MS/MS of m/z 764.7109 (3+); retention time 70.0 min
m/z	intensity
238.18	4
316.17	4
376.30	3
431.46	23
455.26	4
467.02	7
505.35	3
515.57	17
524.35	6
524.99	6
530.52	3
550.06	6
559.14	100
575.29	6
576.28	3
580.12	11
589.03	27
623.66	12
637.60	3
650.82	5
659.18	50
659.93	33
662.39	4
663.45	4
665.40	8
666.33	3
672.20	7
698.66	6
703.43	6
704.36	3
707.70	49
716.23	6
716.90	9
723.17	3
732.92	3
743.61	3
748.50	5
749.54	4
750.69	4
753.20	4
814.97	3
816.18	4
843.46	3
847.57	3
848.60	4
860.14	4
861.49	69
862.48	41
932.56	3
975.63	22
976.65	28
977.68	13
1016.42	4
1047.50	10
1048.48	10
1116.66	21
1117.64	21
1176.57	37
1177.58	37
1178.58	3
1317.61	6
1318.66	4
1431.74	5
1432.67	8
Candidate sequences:
  [+229.1629]-C[+57.0215]NAQGTWEPSAPVC[+57.0215]EK[+229.1629]	confident, 99%
Modifications: a TMT 6/10/11-plex tag on the N-terminus, carbamidomethylation on C1, carbamidomethylation on C14 and a TMT 6/10/11-plex tag on K16 | Elemental formula: C92[13C]8H156N24[15N]2O31S2 | Theoretical neutral mass: 2291.1080 Da | Share of listed intensity explained: 48% | Bond coverage: 8 of 15 | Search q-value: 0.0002 | Protein match: Complement receptor type 2 (CR2, P20023) | Residues: 393-408 | Measured neutral mass: 2291.111 Da
Assignments: 376.30 [y1], 431.46 [y5++ or b6++], 505.35 [y2], 559.14 [y8++], 575.29 [b3], 580.12 [b8-H2O++], 589.03 [b8++], 623.66 [y9++], 665.40 [y3], 666.33 [y3 13C], 703.43 [b4], 704.36 [b4 13C], 707.70 [b11-H2O++ or y10-H2O++], 861.49 [y5 or b6], 932.56 [y6], 1047.50 [b7], 1116.66 [y8], 1176.57 [b8]

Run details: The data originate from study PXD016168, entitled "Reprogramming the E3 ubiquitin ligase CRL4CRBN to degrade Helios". Species sampled: Homo sapiens. Sample details: run type: fraction series; strain: Jurkat; material: cells; health: T-cell acute lymphoblastic leukemia cell line; time: 4 hours; tmt channels: vehicle (DMSO) x3, ALV1 1 µM, ALV2 1 µM; fraction: 9. For digestion, trypsin was used. The peptide ions were fragmented by CID; the mass spectrometer was Orbitrap Fusion Lumos. Expect fragment mass errors of up to 0.5 m/z.